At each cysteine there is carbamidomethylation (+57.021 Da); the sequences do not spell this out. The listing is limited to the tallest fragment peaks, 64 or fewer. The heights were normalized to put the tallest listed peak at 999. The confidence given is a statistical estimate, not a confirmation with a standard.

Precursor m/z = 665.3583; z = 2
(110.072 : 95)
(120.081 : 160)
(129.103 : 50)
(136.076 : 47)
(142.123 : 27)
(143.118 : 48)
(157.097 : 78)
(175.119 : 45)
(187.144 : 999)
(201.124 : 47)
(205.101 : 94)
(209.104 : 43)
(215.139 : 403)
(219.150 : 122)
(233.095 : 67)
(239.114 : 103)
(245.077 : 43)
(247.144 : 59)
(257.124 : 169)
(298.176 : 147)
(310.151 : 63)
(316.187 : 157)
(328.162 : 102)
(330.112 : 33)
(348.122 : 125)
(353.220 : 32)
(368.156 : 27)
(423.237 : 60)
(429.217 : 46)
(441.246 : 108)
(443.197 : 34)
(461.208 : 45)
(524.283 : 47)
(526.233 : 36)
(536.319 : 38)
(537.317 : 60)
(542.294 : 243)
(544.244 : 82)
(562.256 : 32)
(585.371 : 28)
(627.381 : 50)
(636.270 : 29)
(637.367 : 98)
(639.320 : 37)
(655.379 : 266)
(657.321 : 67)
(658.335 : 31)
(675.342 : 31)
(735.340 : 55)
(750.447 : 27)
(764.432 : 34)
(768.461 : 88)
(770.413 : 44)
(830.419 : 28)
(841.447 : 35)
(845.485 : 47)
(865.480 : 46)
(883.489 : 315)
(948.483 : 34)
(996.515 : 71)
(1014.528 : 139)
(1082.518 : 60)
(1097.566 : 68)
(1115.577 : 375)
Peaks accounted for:
imm. H 110.072
a2 187.144
TM-CO internal 205.101
AH internal 209.104
b2 215.139
TM internal 233.095
y2-H2O 239.114
y2 257.124
b3-H2O 298.176
y3-H2O 310.151
b3 316.187
y3 328.162
TMD-H2O internal 330.112
TMD internal 348.122
y4-H2O 423.237
b4-H2O 429.217
y4 441.246
LTMD internal 461.208
y5-H2O 524.283
y5 542.294
b5-H2O 544.244
b5 562.256
y6-H2O 637.367
y6 655.379
b6 675.342
y7-H2O 750.447
y7 768.461
b7-H2O 770.413
y8-H2O 865.480
y8 883.489
y9-H2O 996.515
y9 1014.528
y10-H2O 1097.566
y10 1115.577
First choice: TLTMDILTLAHT
Match probability: 99%
Chemical formula: C58H100N14O19S | Monoisotopic mass: 1328.7010 Da | Precursor error: +0.8 ppm | Intensity explained: 76% | Protein match: Mucin-20 (MUC20, Q8N307) | Species: Homo sapiens

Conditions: Sample from Homo sapiens. Acquired with HCD fragmentation.